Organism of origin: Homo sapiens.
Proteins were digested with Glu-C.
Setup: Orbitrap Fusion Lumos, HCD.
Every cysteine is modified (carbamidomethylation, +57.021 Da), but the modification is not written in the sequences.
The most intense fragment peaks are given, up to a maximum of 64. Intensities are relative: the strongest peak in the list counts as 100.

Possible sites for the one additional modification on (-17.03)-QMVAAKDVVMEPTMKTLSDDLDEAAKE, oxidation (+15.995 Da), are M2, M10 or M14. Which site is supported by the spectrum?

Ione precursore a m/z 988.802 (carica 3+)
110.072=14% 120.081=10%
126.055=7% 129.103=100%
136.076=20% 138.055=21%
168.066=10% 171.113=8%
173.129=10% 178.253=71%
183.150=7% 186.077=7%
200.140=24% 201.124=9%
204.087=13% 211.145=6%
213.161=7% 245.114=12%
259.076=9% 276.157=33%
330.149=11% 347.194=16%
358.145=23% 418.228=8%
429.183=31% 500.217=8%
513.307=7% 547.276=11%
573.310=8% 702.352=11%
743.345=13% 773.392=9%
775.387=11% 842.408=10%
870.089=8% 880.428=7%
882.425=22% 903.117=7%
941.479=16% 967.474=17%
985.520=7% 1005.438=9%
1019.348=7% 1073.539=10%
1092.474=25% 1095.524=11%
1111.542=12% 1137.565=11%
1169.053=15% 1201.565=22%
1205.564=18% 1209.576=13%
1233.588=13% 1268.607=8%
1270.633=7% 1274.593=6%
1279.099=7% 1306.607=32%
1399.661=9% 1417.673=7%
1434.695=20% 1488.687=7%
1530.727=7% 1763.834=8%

b3 at 358.145, b4 at 429.183 and b9 at 941.479 will fit M2 but will not fit M10. Placement on M2 fits b3 at 358.145, b4 at 429.183 and b11 at 1201.565; placement on M14 does not. The site of modification is M2; the peptide is (-17.03)-QM(+15.99)VAAKDVVMEPTMKTLSDDLDEAAKE.

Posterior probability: 0.99
Fragment ions: 171.113 is internal VA; 173.129 is internal LS-CO; 200.140 is internal AK; 201.124 is internal LS; 259.076 is b2; 276.157 is y2; 330.149 is a3; 347.194 is y3; 358.145 is b3; 418.228 is y4; 429.183 is b4; 500.217 is b5; 547.276 is y5; 743.345 is b7; 775.387 is y7; 842.408 is b8; 880.428 is b16 2+; 882.425 is y16 2+; 941.479 is b9; 967.474 is precursor-CH4SO 3+; 1005.438 is y9; 1092.474 is y10; 1095.524 is b20 2+; 1111.542 is y20 2+; 1137.565 is b11-CH4SO; 1169.053 is y21 2+; 1201.565 is b11; 1205.564 is y11; 1209.576 is b22 2+; 1268.607 is y23 2+; 1306.607 is y12; 1399.661 is b13; 1417.673 is y13-NH3; 1434.695 is y13; 1530.727 is b14; 1763.834 is y16